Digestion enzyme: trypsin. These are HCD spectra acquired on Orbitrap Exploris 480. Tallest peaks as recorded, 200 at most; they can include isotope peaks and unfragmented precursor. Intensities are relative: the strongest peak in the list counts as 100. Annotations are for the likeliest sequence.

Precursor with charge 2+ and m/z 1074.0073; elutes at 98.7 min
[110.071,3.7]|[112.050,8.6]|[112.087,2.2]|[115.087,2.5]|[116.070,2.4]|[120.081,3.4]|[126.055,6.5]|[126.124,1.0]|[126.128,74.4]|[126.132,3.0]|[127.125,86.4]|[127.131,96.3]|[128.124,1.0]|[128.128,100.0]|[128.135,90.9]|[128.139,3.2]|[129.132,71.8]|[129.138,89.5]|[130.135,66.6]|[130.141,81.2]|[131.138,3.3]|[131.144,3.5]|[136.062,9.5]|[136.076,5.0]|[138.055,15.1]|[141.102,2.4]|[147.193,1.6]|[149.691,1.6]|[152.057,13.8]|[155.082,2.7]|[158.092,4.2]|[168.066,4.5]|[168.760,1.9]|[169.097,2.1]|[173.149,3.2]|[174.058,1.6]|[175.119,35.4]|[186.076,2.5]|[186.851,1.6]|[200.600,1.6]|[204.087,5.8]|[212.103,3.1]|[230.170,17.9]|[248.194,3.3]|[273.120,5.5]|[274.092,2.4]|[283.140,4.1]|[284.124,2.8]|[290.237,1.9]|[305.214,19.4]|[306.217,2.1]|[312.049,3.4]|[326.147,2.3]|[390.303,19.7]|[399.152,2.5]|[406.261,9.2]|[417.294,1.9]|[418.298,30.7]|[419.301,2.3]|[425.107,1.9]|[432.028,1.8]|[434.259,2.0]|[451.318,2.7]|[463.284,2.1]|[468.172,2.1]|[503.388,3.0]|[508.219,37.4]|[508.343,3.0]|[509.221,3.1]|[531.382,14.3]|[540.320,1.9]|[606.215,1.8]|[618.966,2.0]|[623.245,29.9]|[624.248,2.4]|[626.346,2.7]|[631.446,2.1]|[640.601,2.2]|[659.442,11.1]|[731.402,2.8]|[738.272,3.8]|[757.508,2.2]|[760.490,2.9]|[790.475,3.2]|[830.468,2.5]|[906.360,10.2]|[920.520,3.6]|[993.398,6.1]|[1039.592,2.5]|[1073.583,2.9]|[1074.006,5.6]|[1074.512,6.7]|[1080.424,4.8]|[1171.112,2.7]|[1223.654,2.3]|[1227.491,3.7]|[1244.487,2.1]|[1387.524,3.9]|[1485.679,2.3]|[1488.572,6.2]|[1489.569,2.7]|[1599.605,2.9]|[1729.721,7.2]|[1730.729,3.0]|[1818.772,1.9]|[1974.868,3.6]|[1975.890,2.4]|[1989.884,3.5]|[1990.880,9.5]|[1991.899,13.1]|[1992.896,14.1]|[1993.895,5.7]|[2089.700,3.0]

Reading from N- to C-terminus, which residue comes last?
Arginine, written R.

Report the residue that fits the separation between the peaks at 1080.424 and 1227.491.
A difference of 147.067 is observed; it matches phenylalanine (F), residue mass 147.068.

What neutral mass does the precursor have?
2146.000 Da, found by subtracting 1.00728 from the m/z and multiplying the difference by 2.

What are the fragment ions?
imm. R-NH3 = 112.09 | imm. F = 120.08 | reporter ion = 126.12 | reporter ion = 126.13 | reporter ion = 126.13 | reporter ion = 127.13 | reporter ion = 127.13 | reporter ion = 128.12 | reporter ion = 128.13 | reporter ion = 128.14 | reporter ion = 128.14 | reporter ion = 129.13 | reporter ion = 129.14 | reporter ion = 130.14 | reporter ion = 130.14 | reporter ion = 131.14 | reporter ion = 131.14 | PA-CO internal = 141.10 | y1-NH3 = 158.09 | PA internal = 169.10 | y1 = 175.12 | y2-NH3 = 273.12 | PAD internal = 284.12 | cleaved tag = 305.21 | cleaved tag iso1 = 306.22 | a1 = 390.30 | PADD internal = 399.15 | b1 = 418.30 | b1 iso1 = 419.30 | a2 = 503.39 | y4 = 508.22 | y4 iso1 = 509.22 | b2 = 531.38 | y5-NH3 = 606.22 | y5 = 623.25 | y5 iso1 = 624.25 | a3 = 631.45 | b3 = 659.44 | y6 = 738.27 | b4 = 760.49 | y8 = 906.36 | b5 = 920.52 | y9 = 993.40 | precursor 2+ = 1074.01 | precursor 2+ iso1 = 1074.51 | y10 = 1080.42 | y11 = 1227.49 | y12 = 1387.52 | y13 = 1488.57 | y13 iso1 = 1489.57 | y14-NH3 = 1599.61 | y15 = 1729.72 | y15 iso1 = 1730.73

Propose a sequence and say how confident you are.
[TMTpro]-LLQTC[Carbamidomethyl]FSSPADDSMDR (confident, 99%)

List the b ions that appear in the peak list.
b1, b2, b3, b4 and b5.

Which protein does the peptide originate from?
Hsp70-binding protein 1 (HSPBP1, Q9NZL4), residues 344 to 359.

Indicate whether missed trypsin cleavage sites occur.
There are none.